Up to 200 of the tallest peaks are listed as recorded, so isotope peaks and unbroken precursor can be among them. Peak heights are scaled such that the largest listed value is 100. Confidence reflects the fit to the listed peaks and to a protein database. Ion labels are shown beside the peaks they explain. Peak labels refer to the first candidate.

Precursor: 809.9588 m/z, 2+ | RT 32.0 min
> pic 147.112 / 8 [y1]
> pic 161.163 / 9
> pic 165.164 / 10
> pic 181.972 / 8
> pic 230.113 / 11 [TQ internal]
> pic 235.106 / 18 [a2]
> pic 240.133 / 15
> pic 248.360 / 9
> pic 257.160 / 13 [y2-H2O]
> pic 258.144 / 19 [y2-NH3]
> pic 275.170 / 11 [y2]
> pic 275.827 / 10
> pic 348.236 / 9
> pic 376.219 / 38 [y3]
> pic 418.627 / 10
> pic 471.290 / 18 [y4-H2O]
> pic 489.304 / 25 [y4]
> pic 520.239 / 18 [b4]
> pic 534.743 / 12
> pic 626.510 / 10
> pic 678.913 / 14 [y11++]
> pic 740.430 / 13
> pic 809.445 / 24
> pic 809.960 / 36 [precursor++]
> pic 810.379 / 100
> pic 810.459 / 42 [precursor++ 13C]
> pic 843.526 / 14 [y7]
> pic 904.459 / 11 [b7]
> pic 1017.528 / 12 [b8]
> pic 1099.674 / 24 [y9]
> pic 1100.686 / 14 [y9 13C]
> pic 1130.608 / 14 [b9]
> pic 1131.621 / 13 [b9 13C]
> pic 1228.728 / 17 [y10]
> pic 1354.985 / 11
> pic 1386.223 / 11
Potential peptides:
1) DFKEAK[Carbamidomethyl]QLLLTQK: likely, 75%
2) another sequence or form: unlikely, 25%
Neutral mass: 1617.903 Da

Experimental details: The sample comes from Flavobacterium johnsoniae UW101. Sample details: strain: UW101; extract: SDS-PAGE gel bands, trypsin digest. The protease used was trypsin. What were the spectra measured on? Orbitrap Fusion Lumos.